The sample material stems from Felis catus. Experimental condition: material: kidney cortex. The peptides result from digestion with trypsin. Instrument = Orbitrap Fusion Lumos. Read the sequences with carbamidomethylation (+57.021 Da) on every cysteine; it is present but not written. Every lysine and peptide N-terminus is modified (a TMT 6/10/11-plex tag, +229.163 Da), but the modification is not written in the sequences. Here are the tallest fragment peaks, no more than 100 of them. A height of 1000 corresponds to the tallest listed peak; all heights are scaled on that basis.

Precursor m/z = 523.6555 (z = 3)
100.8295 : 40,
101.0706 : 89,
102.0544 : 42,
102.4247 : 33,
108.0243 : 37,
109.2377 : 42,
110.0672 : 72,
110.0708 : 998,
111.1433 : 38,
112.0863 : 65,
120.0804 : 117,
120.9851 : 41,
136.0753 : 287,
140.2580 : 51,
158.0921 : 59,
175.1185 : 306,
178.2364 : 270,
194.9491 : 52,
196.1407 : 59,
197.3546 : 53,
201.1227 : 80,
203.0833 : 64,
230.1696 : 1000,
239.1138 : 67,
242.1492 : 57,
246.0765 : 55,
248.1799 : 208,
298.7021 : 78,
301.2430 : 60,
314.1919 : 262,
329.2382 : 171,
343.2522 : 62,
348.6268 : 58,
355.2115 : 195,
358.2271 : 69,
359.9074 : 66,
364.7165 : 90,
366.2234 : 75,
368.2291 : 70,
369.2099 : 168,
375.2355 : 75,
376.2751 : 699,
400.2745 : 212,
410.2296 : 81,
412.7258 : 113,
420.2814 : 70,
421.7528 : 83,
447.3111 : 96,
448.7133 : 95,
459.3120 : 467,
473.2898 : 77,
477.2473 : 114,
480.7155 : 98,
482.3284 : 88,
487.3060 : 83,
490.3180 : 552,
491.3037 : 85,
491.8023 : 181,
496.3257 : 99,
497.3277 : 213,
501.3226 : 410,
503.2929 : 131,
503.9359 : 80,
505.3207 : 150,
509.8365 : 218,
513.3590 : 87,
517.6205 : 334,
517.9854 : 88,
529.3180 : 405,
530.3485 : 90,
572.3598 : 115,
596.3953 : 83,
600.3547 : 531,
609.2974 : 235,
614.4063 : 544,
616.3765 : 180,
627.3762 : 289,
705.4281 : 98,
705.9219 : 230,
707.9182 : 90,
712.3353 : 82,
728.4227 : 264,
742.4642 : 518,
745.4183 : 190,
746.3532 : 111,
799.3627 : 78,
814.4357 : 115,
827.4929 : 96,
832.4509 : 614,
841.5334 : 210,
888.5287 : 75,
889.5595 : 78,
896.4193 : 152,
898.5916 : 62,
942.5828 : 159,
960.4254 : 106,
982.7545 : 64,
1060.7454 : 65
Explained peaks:
ion	m/z
imm(Q)	101.07
imm(H)	110.07
intact tag	230.17
a1	301.24
y3++	314.19
b1	329.24
y4++	364.72
y1	376.28
b2	400.27
y2-NH3	473.29
y2	490.32
b3	501.32
b4-H2O	596.40
b4	614.41
y3	627.38
y4	728.42
b5	742.46
y5	827.49
b6	841.53
b7	942.58
Rank 1: VATLQVTHNK
Conf.: 0.99
Precursor error: -0.3 ppm
Bonds covered: 9 of 9
From protein: Optineurin (OPTN, A0ABI7XJT6)
Protein positions: 380-389
Organism: Felis catus
Measured neutral mass: 1567.945 Da
Residues whose order the peaks leave open: none